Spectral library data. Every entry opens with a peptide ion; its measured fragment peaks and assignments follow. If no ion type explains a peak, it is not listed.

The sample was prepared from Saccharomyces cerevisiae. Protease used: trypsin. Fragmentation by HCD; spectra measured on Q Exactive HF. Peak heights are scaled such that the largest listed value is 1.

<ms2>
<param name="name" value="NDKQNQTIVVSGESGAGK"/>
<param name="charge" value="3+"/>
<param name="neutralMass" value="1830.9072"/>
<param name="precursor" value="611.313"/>
<mz>129.102 130.086 147.113 171.076 186.087 186.124 187.071 187.108 202.083 204.135 216.098 230.077 274.102 275.172 332.193 364.671 406.189 406.686 415.195 419.224 486.232 548.269 600.277 605.291 674.317 692.321 728.332 791.388 811.368 812.359 829.372 890.462</mz>
<relInt>1.00 0.23 0.38 0.09 0.10 0.19 0.11 0.10 0.12 0.43 0.10 0.12 0.14 0.22 0.35 0.10 0.32 0.15 0.12 0.56 0.10 0.09 0.12 0.34 0.09 0.77 0.12 0.45 0.20 0.16 0.14 0.35</relInt>
<assignment>"y1-18" "y1-17" "y1" "b3-17(2+)" "int. GAG" "y2-18" "int. GE" "y2-17" "a2" "y2" "int. SGA" "b2" "int. SGE" "y3" "y4" "b6(2+)" "b7-18(2+)" "b7-17(2+)" "b7(2+)" "y5" "b4" "y6" "b5" "y7" "y8-18" "y8" "b6" "y9" "b7-18" "b7-17" "b7" "y10"</assignment>
</ms2>
Probability correct: 99%

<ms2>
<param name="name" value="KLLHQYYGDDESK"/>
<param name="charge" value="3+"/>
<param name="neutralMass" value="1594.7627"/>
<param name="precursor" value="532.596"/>
<mz>110.072 129.103 130.087 136.076 147.113 216.135 234.145 246.670 288.083 302.184 345.176 363.191 364.234 379.208 392.229 475.305 478.214 492.336 650.266 813.333 976.381</mz>
<relInt>0.45 1.00 0.34 0.84 0.33 0.18 0.68 0.08 0.07 0.06 0.13 0.07 0.10 0.08 0.08 0.07 0.15 0.11 0.24 0.11 0.07</relInt>
<assignment>"immonium H" "y1-18" "y1-17" "immonium Y" "y1" "y2-18" "y2" "b4(2+)" "int. GDD" "b5-17(2+)" "y3-18" "y3" "int. LLH" "int. LHQ" "b6(2+)" "b4-17" "y4" "b4" "y6" "y7" "y8"</assignment>
</ms2>
Probability correct: 99%

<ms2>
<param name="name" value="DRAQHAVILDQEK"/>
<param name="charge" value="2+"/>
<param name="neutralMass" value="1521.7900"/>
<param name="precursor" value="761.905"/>
<mz>110.072 129.102 130.086 147.113 227.175 244.093 255.109 258.145 272.132 276.156 340.168 386.204 387.189 389.701 404.214 446.246 471.231 519.241 560.305 580.291 608.289 632.321 662.297 679.324 750.398 778.400 863.485 874.457 891.477 976.563 1004.553 1102.565 1119.586</mz>
<relInt>0.78 1.00 0.52 0.58 0.16 0.34 0.21 0.47 0.14 0.30 0.99 0.29 0.55 1.00 0.20 0.36 0.16 0.33 0.25 0.14 0.20 0.23 0.16 0.33 0.38 0.60 0.40 0.19 0.30 0.22 0.30 0.13 0.61</relInt>
<assignment>"immonium H" "y1-18" "y1-17" "y1" "int. IL" "int. DQ" "b2-17" "y2-18" "b2" "y2" "b6(2+)" "y3-18" "y3-17" "b7(2+)" "y3" "b8(2+)" "b4" "y4" "b10(2+)" "a5" "b5" "y5" "b6-17" "b6" "a7" "b7" "a8" "b8-17" "b8" "a9" "b9" "b10-17" "b10"</assignment>
</ms2>
Probability correct: 99%

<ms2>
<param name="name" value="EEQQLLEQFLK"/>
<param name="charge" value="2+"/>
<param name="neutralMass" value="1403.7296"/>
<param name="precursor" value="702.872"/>
<mz>101.071 102.055 120.080 129.102 130.086 147.112 231.095 241.080 259.088 260.195 353.178 368.156 369.139 371.191 386.164 387.163 389.217 405.175 407.263 484.275 497.196 535.318 646.347 664.363 777.445 890.529</mz>
<relInt>1.00 0.33 0.48 0.43 0.43 0.66 0.39 0.83 0.17 0.36 0.30 0.17 0.75 0.42 0.18 0.29 0.13 0.25 0.42 0.13 0.25 0.23 0.14 0.46 0.35 0.22</relInt>
<assignment>"immonium Q" "a1" "immonium F" "y1-18" "y1-17" "y1" "a2" "b2-18" "b2" "y2" "int. LEQ-18" "int. EQQ-18" "b3-18" "int. LEQ" "int. EQQ" "int. EQF-18" "int. QFL" "int. EQF" "y3" "int. QLLE" "b4-18" "y4" "y5-18" "y5" "y6" "y7"</assignment>
</ms2>
Probability correct: 99%